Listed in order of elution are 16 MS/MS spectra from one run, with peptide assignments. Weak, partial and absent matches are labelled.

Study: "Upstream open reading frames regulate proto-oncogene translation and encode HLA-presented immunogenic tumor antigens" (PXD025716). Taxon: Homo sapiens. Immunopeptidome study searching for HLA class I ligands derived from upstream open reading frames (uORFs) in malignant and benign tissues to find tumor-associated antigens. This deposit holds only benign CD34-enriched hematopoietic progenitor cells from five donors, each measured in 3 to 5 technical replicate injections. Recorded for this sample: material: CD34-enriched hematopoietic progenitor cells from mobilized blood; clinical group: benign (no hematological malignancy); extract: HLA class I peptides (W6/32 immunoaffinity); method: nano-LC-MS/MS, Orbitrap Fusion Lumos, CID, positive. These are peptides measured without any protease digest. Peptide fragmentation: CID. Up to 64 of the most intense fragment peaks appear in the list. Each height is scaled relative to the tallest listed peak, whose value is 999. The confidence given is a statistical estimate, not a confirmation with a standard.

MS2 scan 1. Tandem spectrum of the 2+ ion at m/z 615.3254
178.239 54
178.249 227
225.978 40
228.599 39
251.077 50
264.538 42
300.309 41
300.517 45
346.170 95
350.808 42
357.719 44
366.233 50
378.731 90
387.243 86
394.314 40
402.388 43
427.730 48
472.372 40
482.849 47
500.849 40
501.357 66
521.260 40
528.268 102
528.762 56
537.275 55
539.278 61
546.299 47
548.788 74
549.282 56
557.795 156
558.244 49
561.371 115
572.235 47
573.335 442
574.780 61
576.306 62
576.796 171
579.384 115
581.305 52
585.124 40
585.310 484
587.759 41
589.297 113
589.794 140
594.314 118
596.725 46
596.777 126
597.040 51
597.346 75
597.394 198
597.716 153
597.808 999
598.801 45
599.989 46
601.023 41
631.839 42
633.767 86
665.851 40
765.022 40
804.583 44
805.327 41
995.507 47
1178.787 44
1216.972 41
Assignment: no reliable match

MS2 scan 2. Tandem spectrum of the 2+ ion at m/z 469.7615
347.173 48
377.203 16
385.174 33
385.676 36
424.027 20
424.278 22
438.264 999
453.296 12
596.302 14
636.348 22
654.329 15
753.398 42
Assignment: no peptide assigned

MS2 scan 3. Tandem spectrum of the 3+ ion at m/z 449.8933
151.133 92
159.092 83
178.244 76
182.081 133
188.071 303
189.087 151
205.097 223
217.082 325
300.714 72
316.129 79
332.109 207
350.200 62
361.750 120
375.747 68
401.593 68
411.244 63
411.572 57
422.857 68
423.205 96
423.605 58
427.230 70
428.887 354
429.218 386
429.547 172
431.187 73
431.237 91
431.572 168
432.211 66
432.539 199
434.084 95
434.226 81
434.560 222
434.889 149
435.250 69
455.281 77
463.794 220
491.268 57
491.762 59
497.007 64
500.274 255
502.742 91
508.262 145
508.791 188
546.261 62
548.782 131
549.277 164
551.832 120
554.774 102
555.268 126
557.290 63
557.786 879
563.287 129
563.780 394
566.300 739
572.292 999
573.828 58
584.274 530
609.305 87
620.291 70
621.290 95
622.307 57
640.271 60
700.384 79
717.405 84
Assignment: SEDARKTINQW
Certainty: 90%
Calculated mass: 1346.6579 Da
Identified fragments:
ion	m/z
y1	205.097
y8 2+	508.791
y9 2+	566.300
b2	217.082
b3	332.109
b9 2+	508.262
b10 2+	572.292
y2-NH3	316.129
y8-NH3 2+	500.274
y9-H2O 2+	557.290
y9-NH3 2+	557.786
y10-NH3 2+	622.307
b10-H2O 2+	563.287
b10-NH3 2+	563.780
a2	189.087
imm W	159.092

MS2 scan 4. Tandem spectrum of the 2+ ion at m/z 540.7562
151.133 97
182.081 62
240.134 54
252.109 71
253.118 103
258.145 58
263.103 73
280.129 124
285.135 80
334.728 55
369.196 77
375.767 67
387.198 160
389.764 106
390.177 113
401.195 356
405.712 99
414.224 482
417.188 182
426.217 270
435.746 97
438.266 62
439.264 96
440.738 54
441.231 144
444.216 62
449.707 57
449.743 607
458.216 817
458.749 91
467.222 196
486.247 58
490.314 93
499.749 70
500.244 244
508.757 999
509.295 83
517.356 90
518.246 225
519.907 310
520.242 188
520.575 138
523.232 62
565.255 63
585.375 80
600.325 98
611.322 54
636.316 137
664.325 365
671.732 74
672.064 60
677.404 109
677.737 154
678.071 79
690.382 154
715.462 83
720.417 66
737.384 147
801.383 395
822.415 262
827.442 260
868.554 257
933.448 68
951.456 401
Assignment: GRM(ox)GFVHNF
Certainty: 99%
Calculated mass: 1079.4971 Da
Identified fragments:
ion	m/z
y2	280.129
y3	417.188
b5	565.255
b6	664.325
b7	801.383
b7 2+	401.195
b8 2+	458.216
y2-NH3	263.103
b6-CH4SO	600.325
b7-CH4SO	737.384
b8-NH3 2+	449.707
parent-CH4SO 2+	508.757

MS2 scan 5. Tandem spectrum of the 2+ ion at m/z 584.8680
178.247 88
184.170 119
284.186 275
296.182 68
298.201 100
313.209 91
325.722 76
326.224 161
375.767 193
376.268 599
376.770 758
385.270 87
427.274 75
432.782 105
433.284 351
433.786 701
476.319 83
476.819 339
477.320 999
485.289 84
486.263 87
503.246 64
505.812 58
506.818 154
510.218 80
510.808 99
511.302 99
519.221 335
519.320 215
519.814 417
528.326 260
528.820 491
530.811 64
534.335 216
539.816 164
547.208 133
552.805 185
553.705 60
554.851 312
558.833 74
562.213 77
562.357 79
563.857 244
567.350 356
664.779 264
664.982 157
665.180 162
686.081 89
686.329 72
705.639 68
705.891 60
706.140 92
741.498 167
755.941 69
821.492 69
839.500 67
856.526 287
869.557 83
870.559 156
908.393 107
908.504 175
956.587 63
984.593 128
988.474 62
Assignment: no peptide assigned

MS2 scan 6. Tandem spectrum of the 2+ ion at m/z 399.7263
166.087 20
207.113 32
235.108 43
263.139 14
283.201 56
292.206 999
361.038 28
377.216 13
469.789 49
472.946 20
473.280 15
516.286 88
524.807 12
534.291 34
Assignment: none found

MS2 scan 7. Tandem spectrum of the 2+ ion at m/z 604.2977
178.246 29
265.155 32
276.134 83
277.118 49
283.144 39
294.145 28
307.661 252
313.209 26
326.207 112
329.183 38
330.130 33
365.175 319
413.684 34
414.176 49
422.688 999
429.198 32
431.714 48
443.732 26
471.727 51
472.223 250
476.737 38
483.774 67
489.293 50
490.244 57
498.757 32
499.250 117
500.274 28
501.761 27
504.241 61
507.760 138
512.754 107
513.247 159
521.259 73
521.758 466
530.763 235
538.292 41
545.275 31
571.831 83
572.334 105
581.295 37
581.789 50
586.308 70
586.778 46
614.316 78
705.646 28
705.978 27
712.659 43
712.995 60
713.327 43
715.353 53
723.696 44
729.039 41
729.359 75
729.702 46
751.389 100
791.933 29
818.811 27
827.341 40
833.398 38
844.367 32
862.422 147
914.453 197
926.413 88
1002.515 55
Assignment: GRFKDFYQF
Certainty: 98%
Calculated mass: 1206.5822 Da
Identified fragments:
ion	m/z
y2	294.145
b4	489.293
b6	751.389
b7	914.453
b8 2+	521.758
y2-H2O	276.134
y2-NH3	277.118
b5-H2O	586.308
b8-H2O 2+	512.754
b8-NH3 2+	513.247

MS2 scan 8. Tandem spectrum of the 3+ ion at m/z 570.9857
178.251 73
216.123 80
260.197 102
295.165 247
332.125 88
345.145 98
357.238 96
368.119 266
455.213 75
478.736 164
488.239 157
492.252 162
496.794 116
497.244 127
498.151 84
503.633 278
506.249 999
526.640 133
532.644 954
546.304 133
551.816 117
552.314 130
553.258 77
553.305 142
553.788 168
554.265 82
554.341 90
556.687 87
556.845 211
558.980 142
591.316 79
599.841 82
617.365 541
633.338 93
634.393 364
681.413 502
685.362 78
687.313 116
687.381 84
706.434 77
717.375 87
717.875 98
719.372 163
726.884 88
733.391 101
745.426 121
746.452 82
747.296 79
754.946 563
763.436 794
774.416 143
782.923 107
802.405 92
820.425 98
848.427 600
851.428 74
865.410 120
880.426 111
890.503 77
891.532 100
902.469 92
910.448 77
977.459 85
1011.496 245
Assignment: DSFKLQTKEFQVLK
Certainty: 99%
Calculated mass: 1709.9352 Da
Identified fragments:
ion	m/z
y2	260.197
y5	634.393
y6	763.436
y7	891.532
y8 2+	496.794
y10 2+	617.365
y11 2+	681.413
y12 2+	754.946
y12 3+	503.633
y13 3+	532.644
b5	591.316
b6	719.372
b7	820.425
b13 2+	782.923
y6-H2O	745.426
y9-H2O 2+	551.816
y9-NH3 2+	552.314
b3-H2O	332.125
b7-H2O	802.405
b12-H2O 2+	717.375
b12-NH3 2+	717.875
b13-NH3 2+	774.416
Probably co-isolated: RLFESSQYL/2 at m/z 571.80, with y2 295.165, b4 546.304, b5 633.338, b7 848.427, b8 1011.496

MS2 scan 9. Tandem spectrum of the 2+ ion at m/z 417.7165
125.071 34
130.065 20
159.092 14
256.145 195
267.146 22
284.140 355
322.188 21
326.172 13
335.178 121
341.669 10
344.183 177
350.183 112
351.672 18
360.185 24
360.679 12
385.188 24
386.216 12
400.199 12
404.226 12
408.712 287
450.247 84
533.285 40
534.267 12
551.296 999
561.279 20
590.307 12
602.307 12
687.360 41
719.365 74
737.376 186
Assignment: not identified

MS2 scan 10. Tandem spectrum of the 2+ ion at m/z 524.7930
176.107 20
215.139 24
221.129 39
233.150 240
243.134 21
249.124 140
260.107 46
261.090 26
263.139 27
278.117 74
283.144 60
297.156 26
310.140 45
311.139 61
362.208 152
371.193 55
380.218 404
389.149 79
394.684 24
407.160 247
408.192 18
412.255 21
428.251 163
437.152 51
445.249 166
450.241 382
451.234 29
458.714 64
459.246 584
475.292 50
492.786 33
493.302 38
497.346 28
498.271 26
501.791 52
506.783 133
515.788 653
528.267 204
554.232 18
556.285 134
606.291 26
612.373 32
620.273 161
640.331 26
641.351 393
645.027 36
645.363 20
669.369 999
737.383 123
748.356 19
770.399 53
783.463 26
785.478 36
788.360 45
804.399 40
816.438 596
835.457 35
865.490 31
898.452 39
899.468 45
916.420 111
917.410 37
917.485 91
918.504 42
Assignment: unassigned
A peptide near this m/z would explain some peaks: FYPPDPAQL/2 at m/z 524.26, with b2 311.139, b3 408.192, y4 428.251, b5 620.273, y6 640.331, y7 737.383, b7 788.360, b8 916.420

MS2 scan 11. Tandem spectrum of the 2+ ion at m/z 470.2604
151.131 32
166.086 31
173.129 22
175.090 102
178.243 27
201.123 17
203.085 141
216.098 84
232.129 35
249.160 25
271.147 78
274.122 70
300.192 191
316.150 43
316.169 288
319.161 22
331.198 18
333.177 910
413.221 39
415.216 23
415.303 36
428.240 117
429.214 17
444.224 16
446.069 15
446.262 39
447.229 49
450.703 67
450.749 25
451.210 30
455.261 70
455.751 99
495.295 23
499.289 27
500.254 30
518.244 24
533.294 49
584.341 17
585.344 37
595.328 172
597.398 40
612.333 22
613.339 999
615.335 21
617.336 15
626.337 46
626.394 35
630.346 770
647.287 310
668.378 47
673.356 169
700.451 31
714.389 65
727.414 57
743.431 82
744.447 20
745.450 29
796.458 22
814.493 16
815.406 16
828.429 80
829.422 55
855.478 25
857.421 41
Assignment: no reliable match

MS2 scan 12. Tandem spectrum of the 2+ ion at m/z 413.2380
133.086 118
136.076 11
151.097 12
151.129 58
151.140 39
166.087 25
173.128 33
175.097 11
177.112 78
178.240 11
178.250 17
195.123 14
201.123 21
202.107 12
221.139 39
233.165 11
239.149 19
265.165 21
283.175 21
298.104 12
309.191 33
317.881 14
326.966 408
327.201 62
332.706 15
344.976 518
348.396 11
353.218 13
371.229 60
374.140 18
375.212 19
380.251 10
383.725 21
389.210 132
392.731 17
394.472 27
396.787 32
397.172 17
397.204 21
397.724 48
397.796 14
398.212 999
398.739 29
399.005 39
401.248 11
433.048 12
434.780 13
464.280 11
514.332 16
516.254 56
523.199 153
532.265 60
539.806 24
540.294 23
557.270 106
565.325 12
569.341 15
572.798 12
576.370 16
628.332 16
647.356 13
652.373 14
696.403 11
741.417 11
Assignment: unknown

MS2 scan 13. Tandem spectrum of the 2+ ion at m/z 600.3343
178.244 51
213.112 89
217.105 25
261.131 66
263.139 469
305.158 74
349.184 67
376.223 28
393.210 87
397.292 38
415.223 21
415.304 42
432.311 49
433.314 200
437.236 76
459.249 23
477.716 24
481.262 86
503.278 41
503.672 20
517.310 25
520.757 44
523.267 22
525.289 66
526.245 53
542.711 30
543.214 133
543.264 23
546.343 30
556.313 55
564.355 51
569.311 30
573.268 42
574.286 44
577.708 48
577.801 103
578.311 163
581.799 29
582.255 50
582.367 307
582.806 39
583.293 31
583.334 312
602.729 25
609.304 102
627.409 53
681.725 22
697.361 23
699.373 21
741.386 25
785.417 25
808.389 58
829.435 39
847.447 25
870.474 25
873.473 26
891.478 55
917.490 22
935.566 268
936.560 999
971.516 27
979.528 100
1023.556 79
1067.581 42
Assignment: no confident match

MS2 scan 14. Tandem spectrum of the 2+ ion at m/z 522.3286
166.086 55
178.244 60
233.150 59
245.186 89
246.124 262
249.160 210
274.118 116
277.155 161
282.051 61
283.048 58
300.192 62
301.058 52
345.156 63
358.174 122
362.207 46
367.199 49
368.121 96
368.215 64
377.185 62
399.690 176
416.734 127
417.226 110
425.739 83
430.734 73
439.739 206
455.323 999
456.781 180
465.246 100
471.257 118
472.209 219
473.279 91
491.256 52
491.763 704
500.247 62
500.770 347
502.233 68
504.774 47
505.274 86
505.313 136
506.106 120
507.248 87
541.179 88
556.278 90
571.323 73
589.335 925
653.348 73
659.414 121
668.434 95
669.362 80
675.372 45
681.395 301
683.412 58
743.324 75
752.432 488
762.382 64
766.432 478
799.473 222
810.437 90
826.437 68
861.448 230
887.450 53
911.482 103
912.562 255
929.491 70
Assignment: IFLSQPILL
Certainty: 60%
Competing matches: none of these (prob. 40%)
Identified fragments:
ion	m/z
y2	245.186
y4	455.323
b5	589.335
b7	799.473
b8	912.562
b5-H2O	571.323
b6-NH3	669.362

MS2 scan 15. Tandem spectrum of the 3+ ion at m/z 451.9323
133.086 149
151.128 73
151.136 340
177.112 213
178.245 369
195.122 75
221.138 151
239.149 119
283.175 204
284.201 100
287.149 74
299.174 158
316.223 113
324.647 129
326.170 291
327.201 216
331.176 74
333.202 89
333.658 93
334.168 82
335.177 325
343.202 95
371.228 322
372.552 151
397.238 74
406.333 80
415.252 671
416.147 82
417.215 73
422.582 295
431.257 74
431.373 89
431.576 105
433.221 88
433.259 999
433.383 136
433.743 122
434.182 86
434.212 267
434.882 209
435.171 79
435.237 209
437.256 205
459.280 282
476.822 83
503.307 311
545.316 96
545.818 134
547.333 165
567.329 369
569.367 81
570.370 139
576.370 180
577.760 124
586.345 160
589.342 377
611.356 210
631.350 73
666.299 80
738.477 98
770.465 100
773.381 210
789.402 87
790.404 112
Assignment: unidentified

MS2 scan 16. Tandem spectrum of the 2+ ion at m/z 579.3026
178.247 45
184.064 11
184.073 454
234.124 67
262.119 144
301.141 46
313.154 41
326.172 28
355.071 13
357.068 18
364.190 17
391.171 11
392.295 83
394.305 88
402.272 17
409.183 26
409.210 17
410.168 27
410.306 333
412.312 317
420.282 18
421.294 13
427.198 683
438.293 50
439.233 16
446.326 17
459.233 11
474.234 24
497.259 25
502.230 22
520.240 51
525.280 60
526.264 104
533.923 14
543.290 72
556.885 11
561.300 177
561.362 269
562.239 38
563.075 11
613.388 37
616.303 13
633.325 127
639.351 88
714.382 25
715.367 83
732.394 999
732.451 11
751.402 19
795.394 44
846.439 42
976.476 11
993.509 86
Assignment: not identified
A peptide near this m/z would explain some peaks: EYNILVNFF/2 at m/z 579.80, with y2 313.154, y3 427.198, b4 520.240, y4 526.264, b5 633.325, y5 639.351, b6 732.394, b7 846.439, b8 993.509